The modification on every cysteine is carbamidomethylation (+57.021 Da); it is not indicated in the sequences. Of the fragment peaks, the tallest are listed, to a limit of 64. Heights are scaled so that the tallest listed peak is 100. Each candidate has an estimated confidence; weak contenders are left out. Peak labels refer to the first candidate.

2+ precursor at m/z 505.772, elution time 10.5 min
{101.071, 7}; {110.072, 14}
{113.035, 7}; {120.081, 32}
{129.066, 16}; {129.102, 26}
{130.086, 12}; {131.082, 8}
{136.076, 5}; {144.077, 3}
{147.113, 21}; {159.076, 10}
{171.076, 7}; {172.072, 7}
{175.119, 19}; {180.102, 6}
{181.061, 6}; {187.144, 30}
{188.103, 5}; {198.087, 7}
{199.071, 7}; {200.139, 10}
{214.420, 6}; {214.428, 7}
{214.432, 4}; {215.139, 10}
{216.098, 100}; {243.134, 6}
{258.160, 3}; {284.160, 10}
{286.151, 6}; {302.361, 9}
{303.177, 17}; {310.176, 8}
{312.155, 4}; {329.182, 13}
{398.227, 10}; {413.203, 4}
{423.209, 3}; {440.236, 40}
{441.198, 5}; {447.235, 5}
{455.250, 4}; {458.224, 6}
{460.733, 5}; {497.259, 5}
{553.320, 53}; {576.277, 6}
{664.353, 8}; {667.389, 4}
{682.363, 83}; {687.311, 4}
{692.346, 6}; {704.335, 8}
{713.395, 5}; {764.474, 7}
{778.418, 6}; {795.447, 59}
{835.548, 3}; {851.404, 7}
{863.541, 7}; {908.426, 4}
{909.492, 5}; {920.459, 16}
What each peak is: 175.12 [y1+ +R] | 303.18 [y2+ +Q] | 440.24 [y3+ +H] | 553.32 [y4+ +L] | 682.36 [y5+ +E] | 795.45 [y6+ +I] | 398.23 [y6++] | 909.49 [y7+ +N] | 455.25 [y7++] | 216.10 [b2+ +TN] | 329.18 [b3+ +I] | 458.22 [b4+ +E] | 286.15 [y2-NH3+] | 423.21 [y3-NH3+] | 664.35 [y5-H2O+] | 778.42 [y6-NH3+] | 198.09 [b2-H2O+] | 199.07 [b2-NH3+] | 312.16 [b3-NH3+] | 441.20 [b4-NH3+] | 188.10 [a2+] | 497.26 [p-NH3++] | 215.14 [internal IE-CO] | 243.13 [internal IE] | 101.07 [immonium Q] | 110.07 [immonium H]
Peptide: TNIELHQR
How sure: very strong, 99%
Molecular formula: C42H71N15O14 | Theoretical neutral mass: 1009.5305 Da | Explained intensity: 60% | Backbone bonds with an ion: 7 of 7 | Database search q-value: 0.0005 | Protein: Biotin carboxylase (accC, A0A2S6F5U7) | Residues: 416-423 | Species: Legionella pneumophila | Neutral mass: 1009.529 Da

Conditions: The sample originates from Legionella pneumophila. Cleaved with trypsin. Mass spectrometer: Q Exactive. Fragmentation method: HCD.